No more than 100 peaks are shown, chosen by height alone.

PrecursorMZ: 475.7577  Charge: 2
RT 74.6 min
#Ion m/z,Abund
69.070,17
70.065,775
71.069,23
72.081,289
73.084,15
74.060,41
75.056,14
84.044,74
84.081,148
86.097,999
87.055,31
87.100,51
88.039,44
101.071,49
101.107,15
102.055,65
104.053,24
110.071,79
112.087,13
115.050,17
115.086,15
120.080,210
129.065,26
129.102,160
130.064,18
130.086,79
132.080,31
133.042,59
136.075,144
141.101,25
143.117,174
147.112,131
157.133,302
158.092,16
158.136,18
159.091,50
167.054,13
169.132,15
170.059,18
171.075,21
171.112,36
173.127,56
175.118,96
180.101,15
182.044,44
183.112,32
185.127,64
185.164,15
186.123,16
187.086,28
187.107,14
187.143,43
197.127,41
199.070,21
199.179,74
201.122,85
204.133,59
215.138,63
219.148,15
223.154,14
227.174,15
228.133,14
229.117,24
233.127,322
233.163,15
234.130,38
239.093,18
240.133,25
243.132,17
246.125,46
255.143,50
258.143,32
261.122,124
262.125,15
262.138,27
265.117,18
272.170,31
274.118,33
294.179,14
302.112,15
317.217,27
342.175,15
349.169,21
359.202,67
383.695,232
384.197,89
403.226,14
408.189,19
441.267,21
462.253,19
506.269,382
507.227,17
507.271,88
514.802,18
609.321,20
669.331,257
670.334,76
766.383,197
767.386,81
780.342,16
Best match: ALPYFSPR (confident, 99%)
Modified residues: none; Elemental formula: C46H67N11O11; Calculated monoisotopic mass: 949.5022 Da; Mass error: -1.4 ppm; Protein match: Trafficking protein particle complex subunit (TRAPPC1, A0A671V1H1); Position in protein: 138-145; Species: Sparus aurata; Order not shown by the fragments: A1-L2
Peak annotations: 70.07 Imm-P, 71.07 Imm-P isotope, 86.10 Imm-L/I, 87.10 Imm-L/I isotope, 112.09 Imm-R-NH3, 120.08 Imm-F, 136.08 Imm-Y, 157.13 a2, 158.09 y1-NH3, 158.14 a2 isotope, 175.12 y1, 185.13 b2, 233.13 PY-CO internal, 234.13 PY-CO internal isotope, 255.14 y2-NH3, 261.12 PY internal, 262.13 PY internal isotope, 272.17 y2, 342.18 y3-NH3, 359.20 y3, 383.70 y6++, 384.20 y6++ isotope, 408.19 PYF internal, 506.27 y4, 507.27 y4 isotope, 669.33 y5, 670.33 y5 isotope, 766.38 y6, 767.39 y6 isotope

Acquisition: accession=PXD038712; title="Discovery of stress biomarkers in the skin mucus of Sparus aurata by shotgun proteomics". Organism: Sparus aurata. Experimental condition: material: skin mucus; treatment: hypoxia. The digesting enzyme was trypsin. The data come from Q Exactive.